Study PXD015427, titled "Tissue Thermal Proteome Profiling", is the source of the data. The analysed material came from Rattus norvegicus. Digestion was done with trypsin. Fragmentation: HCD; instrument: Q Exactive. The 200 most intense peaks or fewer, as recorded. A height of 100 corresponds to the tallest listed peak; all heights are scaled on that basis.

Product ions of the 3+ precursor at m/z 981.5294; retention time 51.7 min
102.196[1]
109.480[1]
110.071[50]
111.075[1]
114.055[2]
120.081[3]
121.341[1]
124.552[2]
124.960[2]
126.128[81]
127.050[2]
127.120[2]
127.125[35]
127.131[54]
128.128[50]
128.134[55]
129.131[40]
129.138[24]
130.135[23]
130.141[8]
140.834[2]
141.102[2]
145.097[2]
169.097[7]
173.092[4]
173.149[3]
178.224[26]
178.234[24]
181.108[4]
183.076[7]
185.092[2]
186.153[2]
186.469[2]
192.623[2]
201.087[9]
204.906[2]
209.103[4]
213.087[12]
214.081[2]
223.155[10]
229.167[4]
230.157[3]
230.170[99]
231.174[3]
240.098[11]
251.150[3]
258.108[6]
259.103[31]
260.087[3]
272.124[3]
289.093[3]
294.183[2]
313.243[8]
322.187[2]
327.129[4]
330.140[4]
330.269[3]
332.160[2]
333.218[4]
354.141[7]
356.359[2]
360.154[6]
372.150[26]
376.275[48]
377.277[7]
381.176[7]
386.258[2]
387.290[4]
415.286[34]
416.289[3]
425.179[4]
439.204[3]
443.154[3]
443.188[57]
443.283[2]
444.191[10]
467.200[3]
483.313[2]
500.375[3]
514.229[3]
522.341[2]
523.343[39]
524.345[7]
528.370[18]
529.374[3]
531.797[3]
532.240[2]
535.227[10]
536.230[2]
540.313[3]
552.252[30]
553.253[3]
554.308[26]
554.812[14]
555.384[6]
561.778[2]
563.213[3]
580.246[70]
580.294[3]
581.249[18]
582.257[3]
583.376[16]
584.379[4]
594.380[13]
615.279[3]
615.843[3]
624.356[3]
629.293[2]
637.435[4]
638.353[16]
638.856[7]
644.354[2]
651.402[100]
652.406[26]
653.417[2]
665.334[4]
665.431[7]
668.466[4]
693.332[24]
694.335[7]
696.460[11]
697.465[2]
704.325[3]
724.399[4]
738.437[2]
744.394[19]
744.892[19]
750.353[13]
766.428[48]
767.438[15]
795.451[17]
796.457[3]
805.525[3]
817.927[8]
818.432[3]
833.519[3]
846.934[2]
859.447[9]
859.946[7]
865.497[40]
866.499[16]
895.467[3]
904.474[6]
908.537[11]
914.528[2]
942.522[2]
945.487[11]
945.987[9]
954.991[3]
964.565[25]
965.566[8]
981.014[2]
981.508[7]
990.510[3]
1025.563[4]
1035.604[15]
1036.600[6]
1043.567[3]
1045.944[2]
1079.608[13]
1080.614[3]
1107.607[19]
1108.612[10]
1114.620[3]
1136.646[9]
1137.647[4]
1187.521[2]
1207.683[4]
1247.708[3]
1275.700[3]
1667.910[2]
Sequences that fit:
1. (ac)-ASGNAHIGK(tmt)PAPDFTATAVVDGAFK(tmt) (confidence 0.99)
Modified residues: acetylation on the N-terminus, a TMT 6/10/11-plex tag on K9 and a TMT 6/10/11-plex tag on K25; Elemental formula: C127[13C]8H210N32[15N]2O39; Calculated monoisotopic mass: 2941.5704 Da; Precursor mass error: -1.4 ppm; Intensity explained: 85%; Backbone bonds with an ion: 22 of 24; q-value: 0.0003; Order not fixed by the main ion series: P10-A11, P12-D13
Peaks accounted for: 110.07 -> H immonium, 111.08 -> H immonium isotope, 114.06 -> b1, 120.08 -> F immonium, 126.13 -> reporter, 127.12 -> reporter, 127.13 -> reporter, 127.13 -> reporter, 128.13 -> reporter, 128.13 -> reporter, 129.13 -> reporter, 129.14 -> reporter, 130.14 -> reporter, 130.14 -> reporter, 141.10 -> internal PA-CO, 169.10 -> internal PA, 173.09 -> a2, 181.11 -> internal AH-CO, 183.08 -> b2-H2O, 185.09 -> internal PD-CO, 201.09 -> b2, 209.10 -> internal AH, 213.09 -> internal PD, 223.16 -> internal HI-CO, 230.17 -> intact tag, 231.17 -> intact tag isotope, 240.10 -> b3-H2O, 251.15 -> internal HI, 258.11 -> b3, 259.10 -> internal SGN, 272.12 -> internal VDG, 322.19 -> internal AHI, 330.14 -> internal SGNA, 354.14 -> b4-H2O, 360.15 -> internal PDF, 372.15 -> b4, 376.28 -> y1, 377.28 -> y1 isotope, 381.18 -> internal PAPD, 387.29 -> internal GK(tmt)-CO, 415.29 -> internal GK(tmt), 416.29 -> internal GK(tmt) isotope, 425.18 -> b5-H2O, 443.19 -> b5, 444.19 -> b5 isotope, 523.34 -> y2, 524.35 -> y2 isotope, 528.37 -> internal IGK(tmt), 529.37 -> internal IGK(tmt) isotope, 532.24 -> internal PDFTA, 552.25 -> a6, 553.25 -> a6 isotope, 554.31 -> b9 2+, 554.81 -> b9 2+ isotope, 580.25 -> b6, 581.25 -> b6 isotope, 582.26 -> b6 2nd isotope, 583.38 -> internal GK(tmt)PA, 584.38 -> internal GK(tmt)PA isotope, 594.38 -> y3, 629.29 -> internal PAPDFT, 638.35 -> b11 2+, 638.86 -> b11 2+ isotope, 651.40 -> y4, 652.41 -> y4 isotope, 665.33 -> a7, 665.43 -> internal HIGK(tmt), 693.33 -> b7, 694.34 -> b7 isotope, 744.39 -> b13 2+, 744.89 -> b13 2+ isotope, 750.35 -> b8, 766.43 -> y5, 767.44 -> y5 isotope, 817.93 -> b14 2+, 818.43 -> b14 2+ isotope, 859.45 -> b15-H2O 2+, 859.95 -> b15-H2O 2+ isotope, 865.50 -> y6, 866.50 -> y6 isotope, 945.49 -> b17-H2O 2+, 945.99 -> b17-H2O 2+ isotope, 964.57 -> y7, 965.57 -> y7 isotope, 1035.60 -> y8, 1036.60 -> y8 isotope, 1079.61 -> a9, 1080.61 -> a9 isotope, 1107.61 -> b9, 1108.61 -> b9 isotope, 1136.65 -> y9, 1137.65 -> y9 isotope, 1207.68 -> y10, 1247.71 -> a11, 1275.70 -> b11